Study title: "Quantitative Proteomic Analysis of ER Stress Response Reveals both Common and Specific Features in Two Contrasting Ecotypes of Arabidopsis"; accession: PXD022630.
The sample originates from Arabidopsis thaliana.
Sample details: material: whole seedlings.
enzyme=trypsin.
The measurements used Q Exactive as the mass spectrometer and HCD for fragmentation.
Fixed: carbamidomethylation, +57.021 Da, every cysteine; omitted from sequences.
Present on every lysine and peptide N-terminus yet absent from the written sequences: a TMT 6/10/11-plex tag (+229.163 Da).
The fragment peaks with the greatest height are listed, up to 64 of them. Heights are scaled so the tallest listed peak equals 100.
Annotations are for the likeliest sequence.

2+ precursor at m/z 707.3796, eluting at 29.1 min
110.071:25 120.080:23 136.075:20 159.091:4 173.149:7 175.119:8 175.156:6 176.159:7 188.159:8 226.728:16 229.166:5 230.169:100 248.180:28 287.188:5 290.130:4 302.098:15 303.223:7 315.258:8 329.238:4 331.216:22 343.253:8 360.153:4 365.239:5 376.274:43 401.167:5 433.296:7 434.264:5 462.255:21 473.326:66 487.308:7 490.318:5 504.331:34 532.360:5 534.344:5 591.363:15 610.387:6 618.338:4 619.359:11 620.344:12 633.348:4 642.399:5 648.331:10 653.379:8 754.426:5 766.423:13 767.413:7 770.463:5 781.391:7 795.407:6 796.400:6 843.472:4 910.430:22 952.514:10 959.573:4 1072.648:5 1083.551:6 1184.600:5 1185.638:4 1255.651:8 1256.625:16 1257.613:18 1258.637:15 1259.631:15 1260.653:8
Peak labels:
230.17  cleaved tag
376.27  y1
504.33  y2
120.08  imm(F)
910.43  b5
331.22  b1
462.26  b2
766.42  y4
620.34  a3
619.36  y3
648.33  b3
952.51  y5
487.31  y2-NH3
767.41  a4
303.22  a1
1083.55  y6
795.41  b4
796.40  b4 M+1
434.26  a2
159.09  imm(W)
Candidate sequences:
- TMWFDQK, confident
Modifications: only the fixed ones | Formula: C60[13C]8H102N12[15N]2O16S | Calculated mass: 1412.7528 Da | Intensity explained: 46% | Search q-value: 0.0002